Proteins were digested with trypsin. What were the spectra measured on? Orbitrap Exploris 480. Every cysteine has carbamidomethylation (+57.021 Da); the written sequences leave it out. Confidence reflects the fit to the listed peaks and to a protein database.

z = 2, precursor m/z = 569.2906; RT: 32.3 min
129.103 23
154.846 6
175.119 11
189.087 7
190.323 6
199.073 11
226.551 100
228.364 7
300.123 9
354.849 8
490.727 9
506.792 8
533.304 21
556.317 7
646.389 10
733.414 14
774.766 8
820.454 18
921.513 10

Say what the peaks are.
175.119  y1
189.087  a2
199.073  b2-H2O
300.123  b3-H2O
533.304  y5
646.389  y6
733.414  y7
820.454  y8
921.513  y9

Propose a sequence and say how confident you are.
DTTSSLALSSR
ID confidence: 99%
Runners-up: n/a